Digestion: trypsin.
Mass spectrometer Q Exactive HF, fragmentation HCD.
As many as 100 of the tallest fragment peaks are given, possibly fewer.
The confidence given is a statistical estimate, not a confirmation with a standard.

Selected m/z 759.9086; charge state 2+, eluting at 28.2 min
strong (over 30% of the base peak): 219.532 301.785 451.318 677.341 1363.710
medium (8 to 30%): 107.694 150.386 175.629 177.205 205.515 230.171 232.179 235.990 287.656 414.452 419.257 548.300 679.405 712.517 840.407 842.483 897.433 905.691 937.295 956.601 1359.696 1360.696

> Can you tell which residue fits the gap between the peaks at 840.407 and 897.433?
With a residue mass of 57.021, glycine (G) matches the gap of 57.026.

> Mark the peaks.
451.32 -> y1 +K(+304.21) | 679.41 -> y4 +GGN | 419.26 -> b1 +(+304.21)-N | 548.30 -> b2 +E | 677.34 -> b3 +E | 840.41 -> b4 +Y | 897.43 -> b5 +G

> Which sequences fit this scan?
(+304.21)-NEEYGGNK(+304.21) (high, 99%)

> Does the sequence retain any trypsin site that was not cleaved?
The peptide contains none.